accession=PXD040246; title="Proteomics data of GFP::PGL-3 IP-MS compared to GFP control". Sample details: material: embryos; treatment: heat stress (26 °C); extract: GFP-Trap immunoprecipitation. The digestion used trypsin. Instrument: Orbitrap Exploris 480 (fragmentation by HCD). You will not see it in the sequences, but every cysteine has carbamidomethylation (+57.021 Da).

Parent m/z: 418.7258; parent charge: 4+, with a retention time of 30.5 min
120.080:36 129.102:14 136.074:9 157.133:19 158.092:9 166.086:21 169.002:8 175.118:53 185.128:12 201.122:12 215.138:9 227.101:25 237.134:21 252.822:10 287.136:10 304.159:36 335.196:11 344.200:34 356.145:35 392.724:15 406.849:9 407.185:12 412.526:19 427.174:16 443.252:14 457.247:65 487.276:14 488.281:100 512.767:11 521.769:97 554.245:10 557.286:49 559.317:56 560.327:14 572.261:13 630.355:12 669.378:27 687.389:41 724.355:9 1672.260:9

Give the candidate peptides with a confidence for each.
HVIHLSPEEAAAIER - 0.99

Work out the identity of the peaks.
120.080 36 ?
129.102 14 ?
136.074 9 ?
157.133 19 internal AI-28
158.092 9 y_1-17
166.086 21 ?
169.002 8 ?
175.118 53 y_1
185.128 12 internal AI
201.122 12 internal LS
215.138 9 ?
227.101 25 internal PE
237.134 21 b_2
252.822 10 ?
287.136 10 y_2-17
304.159 36 y_2
335.196 11 b_6-18^2
344.200 34 b_6^2
356.145 35 internal PEE
392.724 15 b_7^2
406.849 9 ?
407.185 12 ?
412.526 19 ?
427.174 16 ?
443.252 14 ?
457.247 65 b_8^2
487.276 14 b_4
488.281 100 y_4
512.767 11 b_9-18^2
521.769 97 b_9^2
554.245 10 ?
557.286 49 b_10^2
559.317 56 y_5
560.327 14 ?
572.261 13 ?
630.355 12 y_6
669.378 27 b_6-18
687.389 41 b_6
724.355 9 ?
1672.260 9 ?

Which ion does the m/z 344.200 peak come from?
m/z 344.200 = b_6^2; the first 6 residues (HVIHLS), charge 2+.

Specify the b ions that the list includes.
b2, b4, b6, b7, b8, b9 and b10.